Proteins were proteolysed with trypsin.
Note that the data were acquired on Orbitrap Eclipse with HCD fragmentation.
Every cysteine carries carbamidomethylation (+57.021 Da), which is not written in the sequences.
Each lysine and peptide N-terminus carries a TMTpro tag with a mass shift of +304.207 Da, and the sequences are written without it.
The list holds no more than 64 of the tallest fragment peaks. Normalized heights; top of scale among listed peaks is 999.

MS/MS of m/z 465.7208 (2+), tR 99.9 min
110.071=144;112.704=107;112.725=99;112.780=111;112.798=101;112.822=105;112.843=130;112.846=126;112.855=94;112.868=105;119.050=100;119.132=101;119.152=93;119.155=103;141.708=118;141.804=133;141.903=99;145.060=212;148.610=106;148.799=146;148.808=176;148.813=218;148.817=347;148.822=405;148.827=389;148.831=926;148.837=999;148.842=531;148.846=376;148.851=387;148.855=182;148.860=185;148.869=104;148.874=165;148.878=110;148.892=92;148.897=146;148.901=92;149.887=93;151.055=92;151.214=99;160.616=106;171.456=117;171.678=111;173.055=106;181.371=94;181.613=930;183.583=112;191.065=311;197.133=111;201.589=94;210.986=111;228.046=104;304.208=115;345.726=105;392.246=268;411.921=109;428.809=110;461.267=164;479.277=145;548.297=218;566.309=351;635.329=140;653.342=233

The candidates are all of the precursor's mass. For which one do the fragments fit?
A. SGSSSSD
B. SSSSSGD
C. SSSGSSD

It's B: SSSSSGD. The matched b and y ions number 1 for A, 5 for B and 3 for C.

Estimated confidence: fairly high, 95%
Peak labels:
y2-18 173.06
y2 191.07
b1 392.25
b2-18 461.27
b2 479.28
b3-18 548.30
b3 566.31
b4-18 635.33
b4 653.34